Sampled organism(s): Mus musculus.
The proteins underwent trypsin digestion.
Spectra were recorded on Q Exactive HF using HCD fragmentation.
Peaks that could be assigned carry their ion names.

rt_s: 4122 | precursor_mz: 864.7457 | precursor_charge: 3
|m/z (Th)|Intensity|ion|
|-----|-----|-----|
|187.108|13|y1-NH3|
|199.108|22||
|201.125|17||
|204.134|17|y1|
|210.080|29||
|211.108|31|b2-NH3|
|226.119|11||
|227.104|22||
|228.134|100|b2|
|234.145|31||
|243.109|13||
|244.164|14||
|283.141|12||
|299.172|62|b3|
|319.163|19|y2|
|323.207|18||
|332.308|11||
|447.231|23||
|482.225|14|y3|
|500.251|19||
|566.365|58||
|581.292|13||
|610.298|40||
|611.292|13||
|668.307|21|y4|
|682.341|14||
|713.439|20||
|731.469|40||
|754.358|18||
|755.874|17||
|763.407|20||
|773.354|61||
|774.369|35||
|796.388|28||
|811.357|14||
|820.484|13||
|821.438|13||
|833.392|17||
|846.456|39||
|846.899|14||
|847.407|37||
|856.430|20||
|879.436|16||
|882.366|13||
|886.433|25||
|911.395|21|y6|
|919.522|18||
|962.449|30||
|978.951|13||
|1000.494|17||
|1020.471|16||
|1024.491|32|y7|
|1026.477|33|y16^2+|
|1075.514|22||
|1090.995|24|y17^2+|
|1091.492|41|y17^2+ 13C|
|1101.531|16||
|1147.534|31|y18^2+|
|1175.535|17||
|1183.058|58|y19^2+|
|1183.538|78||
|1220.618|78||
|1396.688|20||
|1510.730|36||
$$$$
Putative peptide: VQALEEANNDLENKIQDWYDK(cam)
Confidence: 35%